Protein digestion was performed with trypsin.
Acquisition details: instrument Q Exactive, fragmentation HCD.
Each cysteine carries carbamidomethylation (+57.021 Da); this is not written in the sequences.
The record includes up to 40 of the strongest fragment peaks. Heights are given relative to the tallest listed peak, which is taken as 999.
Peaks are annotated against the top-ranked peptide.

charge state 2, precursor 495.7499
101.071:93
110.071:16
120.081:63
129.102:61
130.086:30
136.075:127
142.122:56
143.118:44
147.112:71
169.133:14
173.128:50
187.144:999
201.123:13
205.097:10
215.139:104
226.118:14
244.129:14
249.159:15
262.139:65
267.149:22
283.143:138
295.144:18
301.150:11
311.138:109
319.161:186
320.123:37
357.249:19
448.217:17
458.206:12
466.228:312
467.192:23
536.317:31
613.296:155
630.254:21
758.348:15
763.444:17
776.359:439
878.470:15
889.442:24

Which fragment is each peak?
y1+ +K 147.112
y2+ +D 262.139
y3+ +G 319.161
y4+ +F 466.228
y5+ +F 613.296
y6+ +Y 776.359
y7+ +I 889.442
b2+ +TI 215.139
y1-H2O+ 129.102
y1-NH3+ 130.086
y2-H2O+ 244.129
y3-H2O+ 301.150
y4-H2O+ 448.217
y6-H2O+ 758.348
a2+ 187.144
int. FG 205.097
int. FF-CO 267.149
int. YF-CO 283.143
int. FF 295.144
int. YF 311.138
int. FGD 320.123
int. YFF 458.206
int. FFGD 467.192
immonium F 120.081
immonium Y 136.075

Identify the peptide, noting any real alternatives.
TIYFFGDK [99%]

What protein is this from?
Phosphomannomutase 2 (PMM2, O15305), residues 203 to 210.

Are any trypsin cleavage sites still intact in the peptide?
No missed cleavages.

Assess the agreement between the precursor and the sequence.
Referenced to the computed m/z of 495.7502, the error is -0.6 ppm.